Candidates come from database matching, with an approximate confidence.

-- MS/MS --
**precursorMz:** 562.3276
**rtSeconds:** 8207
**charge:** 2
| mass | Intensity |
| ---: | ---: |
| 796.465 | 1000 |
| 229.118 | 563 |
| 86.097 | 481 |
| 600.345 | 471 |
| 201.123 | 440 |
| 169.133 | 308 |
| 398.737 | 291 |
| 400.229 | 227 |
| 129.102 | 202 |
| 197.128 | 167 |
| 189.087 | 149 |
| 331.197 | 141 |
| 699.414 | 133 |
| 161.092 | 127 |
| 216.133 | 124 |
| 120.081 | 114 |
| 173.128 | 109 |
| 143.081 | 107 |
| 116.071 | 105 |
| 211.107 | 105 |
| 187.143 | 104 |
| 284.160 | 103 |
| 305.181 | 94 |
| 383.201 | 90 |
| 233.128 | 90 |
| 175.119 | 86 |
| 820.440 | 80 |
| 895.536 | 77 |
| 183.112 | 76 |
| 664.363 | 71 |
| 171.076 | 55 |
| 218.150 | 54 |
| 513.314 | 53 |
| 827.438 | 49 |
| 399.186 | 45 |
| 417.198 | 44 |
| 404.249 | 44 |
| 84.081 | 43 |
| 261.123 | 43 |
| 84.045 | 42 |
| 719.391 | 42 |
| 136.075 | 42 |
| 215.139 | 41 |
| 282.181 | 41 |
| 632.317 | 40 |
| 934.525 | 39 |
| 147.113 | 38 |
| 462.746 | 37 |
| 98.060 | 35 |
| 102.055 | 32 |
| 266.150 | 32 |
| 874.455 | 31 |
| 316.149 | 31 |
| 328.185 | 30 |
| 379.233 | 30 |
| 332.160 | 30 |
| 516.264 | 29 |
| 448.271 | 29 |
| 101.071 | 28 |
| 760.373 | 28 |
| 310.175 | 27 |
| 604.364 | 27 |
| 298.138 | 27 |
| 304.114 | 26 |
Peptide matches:
* EVVPVSIPQR 99%
Elemental formula: C50H86N14O15
Mass error: +0.8 ppm
Intensity explained: 64%
Backbone bonds with an ion: 7 of 9
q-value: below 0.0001
Protein match: Acetyl-CoA acetyltransferase, mitochondrial (acat1, Q6AZA0)
Location: 227-236
Neutral mass: 1122.641 Da
Peak annotations: 175.12 -> y1, 400.23 -> y3, 513.31 -> y4, 600.35 -> y5, 699.41 -> y6, 796.47 -> y7, 398.74 -> y7 2+, 895.54 -> y8, 448.27 -> y8 2+, 229.12 -> b2, 328.19 -> b3, 383.20 -> y3-NH3, 211.11 -> b2-H2O, 310.18 -> b3-H2O, 102.06 -> a1, 201.12 -> a2, 169.13 -> VP-CO internal, 197.13 -> VP internal, 266.15 -> PVS-H2O internal, 284.16 -> PVS internal, 84.05 -> Imm-E-H2O, 86.10 -> Imm-L/I, 101.07 -> Imm-Q

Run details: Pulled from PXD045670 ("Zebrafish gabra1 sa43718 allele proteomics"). Origin (species): Danio rerio. Recorded for this sample: material: whole brain homogenate. The enzyme used for digestion was trypsin. Spectrometer: Q Exactive.